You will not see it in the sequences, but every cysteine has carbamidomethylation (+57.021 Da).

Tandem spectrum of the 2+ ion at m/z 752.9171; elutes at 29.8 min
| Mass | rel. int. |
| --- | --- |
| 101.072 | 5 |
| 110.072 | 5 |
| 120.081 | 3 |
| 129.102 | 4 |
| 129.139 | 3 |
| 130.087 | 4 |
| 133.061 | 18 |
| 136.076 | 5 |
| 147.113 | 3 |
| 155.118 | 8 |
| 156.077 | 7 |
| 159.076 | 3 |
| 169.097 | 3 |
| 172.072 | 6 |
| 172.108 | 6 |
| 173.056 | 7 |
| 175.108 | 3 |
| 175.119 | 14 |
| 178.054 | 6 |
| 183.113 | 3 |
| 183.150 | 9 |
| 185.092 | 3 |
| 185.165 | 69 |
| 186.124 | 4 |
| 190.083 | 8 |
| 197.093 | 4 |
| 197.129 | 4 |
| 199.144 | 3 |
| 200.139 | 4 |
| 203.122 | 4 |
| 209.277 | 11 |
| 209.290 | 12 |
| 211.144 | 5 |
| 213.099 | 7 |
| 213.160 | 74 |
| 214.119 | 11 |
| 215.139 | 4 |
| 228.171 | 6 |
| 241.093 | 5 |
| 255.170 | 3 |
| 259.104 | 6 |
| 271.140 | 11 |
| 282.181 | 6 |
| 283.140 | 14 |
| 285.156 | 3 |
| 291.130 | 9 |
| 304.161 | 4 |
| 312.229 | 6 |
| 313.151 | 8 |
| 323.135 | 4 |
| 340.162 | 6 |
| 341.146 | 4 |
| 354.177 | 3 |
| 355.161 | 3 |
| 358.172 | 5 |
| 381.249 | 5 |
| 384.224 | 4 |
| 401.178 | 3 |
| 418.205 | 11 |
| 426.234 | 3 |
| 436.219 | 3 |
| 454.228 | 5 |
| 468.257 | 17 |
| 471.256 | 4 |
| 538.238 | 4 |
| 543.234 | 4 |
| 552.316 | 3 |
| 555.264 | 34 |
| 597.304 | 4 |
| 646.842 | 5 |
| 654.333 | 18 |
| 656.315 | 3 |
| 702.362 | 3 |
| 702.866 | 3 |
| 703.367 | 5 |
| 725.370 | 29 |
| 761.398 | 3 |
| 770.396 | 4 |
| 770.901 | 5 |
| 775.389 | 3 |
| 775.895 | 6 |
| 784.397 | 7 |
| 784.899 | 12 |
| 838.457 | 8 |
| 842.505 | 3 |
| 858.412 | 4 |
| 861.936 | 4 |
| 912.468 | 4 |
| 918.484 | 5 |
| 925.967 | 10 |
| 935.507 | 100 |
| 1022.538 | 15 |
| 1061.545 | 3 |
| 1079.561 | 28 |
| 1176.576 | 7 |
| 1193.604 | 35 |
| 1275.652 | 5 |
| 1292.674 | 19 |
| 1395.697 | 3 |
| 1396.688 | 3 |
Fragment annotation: y1 +R 175.119, y2 +E 304.161, y3 +N 418.205, y4 +H 555.264, y5 +V 654.333, y6 +A 725.370, y7 +I 838.457, y8 +P 935.507, y8++ 468.257, y9 +S 1022.538, y10 +G 1079.561, y11 +N 1193.604, y11++ 597.304, y12 +V 1292.674, y12++ 646.842, b2 +LV 213.160, b3 +V 312.229, y3-NH3 401.178, y4-NH3 538.238, y8-NH3 918.484, y10-H2O 1061.545, y11-NH3 1176.576, y12-NH3 1275.652, b6-H2O 552.316, a2 185.165, int. NG 172.072, int. PI-CO 183.150, int. SP 185.092, int. VN-CO 186.124, int. VV 199.144, int. PI 211.144, int. VN 214.119, int. NGS-H2O 241.093, int. NGS 259.104, int. VNG 271.140, int. PIA 282.181, int. VNGS 358.172, int. PIAV 381.249, H immonium 110.072
First choice: LVVNGSPIAVHNER - 99%
Chemical formula: C65H109N21O20
Theoretical neutral mass: 1503.8158 Da
Mass error: +2.6 ppm
Bonds covered: 12 of 13
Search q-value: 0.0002
Measured neutral mass: 1503.820 Da

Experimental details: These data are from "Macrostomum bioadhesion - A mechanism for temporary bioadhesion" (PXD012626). Derived from Macrostomum lignano. For digestion, trypsin was used. Run on Q Exactive, fragmented with HCD.